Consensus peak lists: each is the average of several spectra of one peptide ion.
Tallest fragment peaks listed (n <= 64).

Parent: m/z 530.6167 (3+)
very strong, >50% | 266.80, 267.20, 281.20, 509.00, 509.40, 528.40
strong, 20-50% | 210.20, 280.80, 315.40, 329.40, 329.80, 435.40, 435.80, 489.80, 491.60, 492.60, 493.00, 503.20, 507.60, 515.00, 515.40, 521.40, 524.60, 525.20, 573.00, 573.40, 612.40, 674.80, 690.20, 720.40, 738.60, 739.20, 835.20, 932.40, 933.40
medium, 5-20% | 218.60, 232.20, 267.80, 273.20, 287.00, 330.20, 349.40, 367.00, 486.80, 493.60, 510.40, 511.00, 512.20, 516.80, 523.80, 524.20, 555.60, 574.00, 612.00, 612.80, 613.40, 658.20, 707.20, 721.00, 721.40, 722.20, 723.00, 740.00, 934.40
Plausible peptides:
#1 LPRPPPPDM[Oxidation]PESLK (confidence 0.99)
Modifications: oxidation on M9 | Formula: C71H116N18O21S | Matched intensity: 31% | Residues the ladder does not order: P2-R3, P10-K14
Identified fragments:
* 281.20 = b5²⁺
* 329.80 = b6²⁺
* 435.80 = b8²⁺
* 493.00 = y13³⁺
* 509.40 = b9²⁺
* 515.40 = y9²⁺
* 524.60 = p-H2O³⁺
* 573.40 = y5
* 612.40 = y11²⁺
* 720.40 = y6
* 739.20 = y13²⁺
* 835.20 = y7
* 932.40 = y8
* 933.40 = y8+i

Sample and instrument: Derived from Danio rerio. Fragment ions were generated by CID. Fragment tolerance: 0.5 m/z.